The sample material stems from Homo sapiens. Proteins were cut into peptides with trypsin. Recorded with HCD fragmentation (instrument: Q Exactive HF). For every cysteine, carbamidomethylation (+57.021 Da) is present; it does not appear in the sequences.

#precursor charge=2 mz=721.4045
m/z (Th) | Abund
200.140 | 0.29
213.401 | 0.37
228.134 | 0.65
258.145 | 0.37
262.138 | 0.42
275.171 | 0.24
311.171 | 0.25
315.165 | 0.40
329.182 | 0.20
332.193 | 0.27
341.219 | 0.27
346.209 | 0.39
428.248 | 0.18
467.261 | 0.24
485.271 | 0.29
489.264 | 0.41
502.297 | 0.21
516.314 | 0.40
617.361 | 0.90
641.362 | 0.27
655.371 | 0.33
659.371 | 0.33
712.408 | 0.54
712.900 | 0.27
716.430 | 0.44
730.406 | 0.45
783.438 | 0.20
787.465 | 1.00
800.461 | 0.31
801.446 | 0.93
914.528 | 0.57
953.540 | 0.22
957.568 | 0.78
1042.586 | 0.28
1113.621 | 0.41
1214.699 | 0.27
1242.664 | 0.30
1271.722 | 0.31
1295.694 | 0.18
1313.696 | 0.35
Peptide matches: {"KAEAQIAAK(+42.01)NLDK": "secure, 99%"}
Calculated monoisotopic mass: 1440.7936 Da | Mass error: +0.6 ppm | Intensity explained: 43% | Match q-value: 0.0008 | Protein match: Aspartate aminotransferase, mitochondrial (GOT2, P00505) | Stretches of unproven order: N10-L11
Labelled peaks:
mz,ion
801.446,y7+
228.134,internal-NL
914.528,y8+
730.406,y6+
262.138,y2+
1113.621,y10+
489.264,y4+
1313.696,y12+
659.371,y5+
1242.664,y11+
200.140,b2+
1042.586,y9+
641.362,b6+
311.171,b3-H2O+
953.540,b9+
329.182,b3+
783.438,b8+
1295.694,b12+